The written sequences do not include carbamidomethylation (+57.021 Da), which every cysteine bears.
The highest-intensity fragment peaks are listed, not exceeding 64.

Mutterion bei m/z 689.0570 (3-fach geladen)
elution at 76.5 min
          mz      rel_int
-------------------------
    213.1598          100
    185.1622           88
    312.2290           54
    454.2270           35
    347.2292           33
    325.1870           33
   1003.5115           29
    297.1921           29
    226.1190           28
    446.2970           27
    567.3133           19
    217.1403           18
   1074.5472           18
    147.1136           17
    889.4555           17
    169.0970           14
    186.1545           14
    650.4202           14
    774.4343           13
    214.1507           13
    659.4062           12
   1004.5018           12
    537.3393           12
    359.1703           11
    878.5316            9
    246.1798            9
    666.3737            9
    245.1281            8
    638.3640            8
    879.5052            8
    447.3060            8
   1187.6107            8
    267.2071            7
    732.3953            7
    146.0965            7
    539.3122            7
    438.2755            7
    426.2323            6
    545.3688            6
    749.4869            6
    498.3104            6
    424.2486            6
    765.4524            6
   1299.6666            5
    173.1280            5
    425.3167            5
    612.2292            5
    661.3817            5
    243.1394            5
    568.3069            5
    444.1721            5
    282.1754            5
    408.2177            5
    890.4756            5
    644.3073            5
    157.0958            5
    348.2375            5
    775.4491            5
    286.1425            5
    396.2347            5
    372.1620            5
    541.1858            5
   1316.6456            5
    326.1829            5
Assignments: 147.11 is y1; 246.18 is y2; 347.23 is y3; 446.30 is y4; 545.37 is y5; 659.41 is y6; 774.43 is y7; 889.46 is y8; 1003.51 is y9; 1074.55 is y10; 1187.61 is y11; 1316.65 is y12; 213.16 is b2; 312.23 is b3; 425.32 is b4; 650.42 is b7; 749.49 is b8; 878.53 is b9; 1299.67 is y12-NH3; 185.16 is a2; 157.10 is int. GV; 169.10 is int. PA; 226.12 is int. PAG; 325.19 is int. PAGV; 444.17 is int. N(+0.98)DNV; 454.23 is int. PAGVE; 567.31 is int. PAGVEL
Rank 1: VIVLPAGVELANN(+0.98)DNVVTVK
Confidence: very likely
Competing matches: -
Modified residues: deamidation on N13
Formula: C92H157N23O30
Bond coverage: 16 of 19
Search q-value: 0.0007
Source protein: Large ribosomal subunit protein uL6 (rplF, Q97SU7)
Neutral mass: 2064.149 Da

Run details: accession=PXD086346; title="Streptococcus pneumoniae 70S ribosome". The material is from Streptococcus pneumoniae TIGR4. Sample details: strain: TIGR4; material: purified 70S ribosome; genotype: wild type; extract: in-gel trypsin digest, three gel slices. enzyme=trypsin. Recorded on Q Exactive HF.